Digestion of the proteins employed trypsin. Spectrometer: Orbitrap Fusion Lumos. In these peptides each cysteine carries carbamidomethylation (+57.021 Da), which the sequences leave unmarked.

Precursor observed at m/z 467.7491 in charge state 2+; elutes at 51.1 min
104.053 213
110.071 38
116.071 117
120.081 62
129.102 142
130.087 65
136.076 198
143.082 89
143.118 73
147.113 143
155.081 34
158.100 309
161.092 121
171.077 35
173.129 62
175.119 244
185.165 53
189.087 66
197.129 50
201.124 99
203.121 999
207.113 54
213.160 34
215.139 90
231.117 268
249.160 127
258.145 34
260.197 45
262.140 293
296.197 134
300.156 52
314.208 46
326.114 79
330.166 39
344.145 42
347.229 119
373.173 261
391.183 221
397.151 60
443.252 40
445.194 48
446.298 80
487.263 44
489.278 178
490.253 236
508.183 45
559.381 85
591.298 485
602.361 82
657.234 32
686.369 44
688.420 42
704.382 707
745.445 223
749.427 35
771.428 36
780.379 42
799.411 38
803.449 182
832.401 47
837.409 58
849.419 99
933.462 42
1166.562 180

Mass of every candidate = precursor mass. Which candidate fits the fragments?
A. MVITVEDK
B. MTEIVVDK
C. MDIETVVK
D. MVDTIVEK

Candidate A: MVITVEDK. Matching b and y ions: 8 for A, 3 for B, 4 for C and 4 for D.

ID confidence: very high, 99%
Ion assignments: immonium M (104.053), y1-H2O (129.102), y1-NH3 (130.087), y1 (147.113), int. TV-CO (173.129), int. VI-CO (185.165), int. IT-H2O (197.129), int. TV (201.124), a2 (203.121), int. VI (213.160), int. IT (215.139), b2 (231.117), y2 (262.140), int. VIT-H2O (296.197), int. VIT (314.208), int. TVE (330.166), int. VED (344.145), y3-H2O (373.173), y3 (391.183), int. ITVE (443.252), int. TVED (445.194), y4 (490.253), y5 (591.298), y6-H2O (686.369), y6 (704.382), y7 (803.449)
Likely also present: STGEIVSLK (2+, m/z 467.27): b2 (189.087), y2 (260.197), y3 (347.229), y4 (446.298), y5 (559.381), y6 (688.420), y7 (745.445)